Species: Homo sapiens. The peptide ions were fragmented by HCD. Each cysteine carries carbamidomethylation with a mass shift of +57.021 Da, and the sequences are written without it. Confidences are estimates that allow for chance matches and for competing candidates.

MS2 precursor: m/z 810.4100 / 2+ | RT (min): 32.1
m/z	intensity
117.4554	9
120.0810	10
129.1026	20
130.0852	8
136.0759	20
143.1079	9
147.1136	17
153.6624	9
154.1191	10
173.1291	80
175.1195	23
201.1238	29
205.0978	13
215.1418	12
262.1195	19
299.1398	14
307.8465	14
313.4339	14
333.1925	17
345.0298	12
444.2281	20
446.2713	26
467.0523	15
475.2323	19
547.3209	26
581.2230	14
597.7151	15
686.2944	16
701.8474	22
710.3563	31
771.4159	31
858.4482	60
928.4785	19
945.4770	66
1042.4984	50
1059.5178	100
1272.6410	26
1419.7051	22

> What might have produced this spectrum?
TVFGGVNSSSHTGTLR
Confidence: high

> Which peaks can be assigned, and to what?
{"Imm-F": 120.0810, "a2": 173.1291, "y1": 175.1195, "b2": 201.1238, "internal-FG": 205.0978, "internal-TL": 215.1418, "internal-FGG": 262.1195, "b5-H2O": 444.2281, "y4": 446.2713, "y5": 547.3209, "y14-NH3++": 701.8474, "y14++": 710.3563, "y7": 771.4159, "y8": 858.4482, "y9": 945.4770, "y10-NH3": 1042.4984, "y10": 1059.5178, "y13": 1272.6410, "y14": 1419.7051}

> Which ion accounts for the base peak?
m/z 1059.5178 is identified as y10, representing the last 10 residues (NSSSHTGTLR), charge 1+.

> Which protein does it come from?
Tyrosine-protein kinase Fyn (FYN, P06241), residues 62 to 77.